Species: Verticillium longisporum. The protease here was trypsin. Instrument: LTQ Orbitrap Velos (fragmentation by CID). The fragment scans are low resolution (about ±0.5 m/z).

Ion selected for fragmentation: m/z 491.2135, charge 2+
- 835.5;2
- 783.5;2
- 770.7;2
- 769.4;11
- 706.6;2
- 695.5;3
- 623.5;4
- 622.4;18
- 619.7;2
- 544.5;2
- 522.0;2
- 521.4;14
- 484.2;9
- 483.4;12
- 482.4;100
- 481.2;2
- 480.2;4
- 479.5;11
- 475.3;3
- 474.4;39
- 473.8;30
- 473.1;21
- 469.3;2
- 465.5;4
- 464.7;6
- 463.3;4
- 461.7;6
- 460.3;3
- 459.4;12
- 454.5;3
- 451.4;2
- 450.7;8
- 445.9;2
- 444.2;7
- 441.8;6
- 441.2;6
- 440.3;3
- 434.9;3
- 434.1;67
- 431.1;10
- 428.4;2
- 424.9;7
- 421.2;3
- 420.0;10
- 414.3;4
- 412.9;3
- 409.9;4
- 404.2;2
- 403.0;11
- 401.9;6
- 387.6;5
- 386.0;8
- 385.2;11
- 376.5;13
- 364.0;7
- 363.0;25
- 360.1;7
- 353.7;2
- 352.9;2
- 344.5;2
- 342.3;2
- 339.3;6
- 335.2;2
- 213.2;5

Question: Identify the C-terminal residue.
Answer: It is lysine (K).

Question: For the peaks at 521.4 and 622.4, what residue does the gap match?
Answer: The spacing of 101.0 matches threonine (T), whose residue mass is 101.0.

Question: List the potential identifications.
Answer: DPM(+15.99)TTGSEK
Probability correct: 99%

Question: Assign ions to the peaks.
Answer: p-H2O²⁺ at 482.4, y8²⁺ at 434.1, y3 at 363.0, y6 at 622.4, y5 at 521.4, y7 at 769.4, y7²⁺ at 385.2, y4 at 420.0, b3 at 360.1, y3 iso1 at 364.0, b2 at 213.2, y6 iso1 at 623.5, y4 iso1 at 421.2, b8 at 835.5

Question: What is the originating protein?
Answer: glucan endo-1,3-beta-D-glucosidase (BN1708_001925, A0A0G4KD97), residues 371 to 379; number of other genes with the same peptide: 1.